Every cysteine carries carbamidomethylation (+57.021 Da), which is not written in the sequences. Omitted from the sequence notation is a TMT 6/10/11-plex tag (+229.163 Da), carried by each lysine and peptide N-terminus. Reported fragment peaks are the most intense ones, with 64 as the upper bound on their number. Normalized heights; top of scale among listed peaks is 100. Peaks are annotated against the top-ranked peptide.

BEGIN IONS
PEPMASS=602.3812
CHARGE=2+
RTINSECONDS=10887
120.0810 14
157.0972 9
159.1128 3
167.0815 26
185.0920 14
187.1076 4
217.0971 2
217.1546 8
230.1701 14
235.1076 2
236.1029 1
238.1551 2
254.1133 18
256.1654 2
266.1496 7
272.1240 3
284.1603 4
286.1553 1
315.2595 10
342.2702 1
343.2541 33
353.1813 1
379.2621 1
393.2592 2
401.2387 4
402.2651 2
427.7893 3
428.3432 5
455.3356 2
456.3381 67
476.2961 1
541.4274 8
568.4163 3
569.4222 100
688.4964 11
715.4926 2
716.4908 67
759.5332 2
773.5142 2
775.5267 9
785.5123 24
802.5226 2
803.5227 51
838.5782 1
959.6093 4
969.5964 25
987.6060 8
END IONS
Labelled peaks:
217.1546  y(2)
401.2387  y(4)
343.2541  b(1)
456.3381  b(2)
569.4222  b(3)
716.4908  b(4)
803.5227  b(5)
987.6060  b(7)
785.5123  b(5)-H2O
969.5964  b(7)-H2O
315.2595  a(1)
428.3432  a(2)
541.4274  a(3)
688.4964  a(4)
775.5267  a(5)
959.6093  a(7)
157.0972  int SP-CO
159.1128  int SV-CO
167.0815  int SP-H2O
185.0920  int SP
187.1076  int SV
217.0971  int FS-H2O
235.1076  int FS
254.1133  int SPS-H2O
266.1496  int PSV-H2O
272.1240  int SPS
284.1603  int PSV
120.0810  Imm-F
230.1701  intact tag
First choice: LLLFSPSVV
How sure: near certain
Modifications: only the fixed ones
Chemical formula: C56[13C]4H99N10[15N]O14
Precursor mass error: +0.1 ppm
Explained intensity: 94%
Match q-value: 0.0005

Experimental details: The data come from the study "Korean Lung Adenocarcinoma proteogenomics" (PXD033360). Organism: Homo sapiens. Recorded for this sample: material: lung tissue; clinical group: never-smoker lung adenocarcinoma without EGFR or ALK alteration; extract: tryptic peptides, high-pH reversed-phase fraction, global proteome; fraction: 12. The peptides come from proteins digested with trypsin. The mass spectrometer used was Q Exactive, with HCD as the fragmentation method.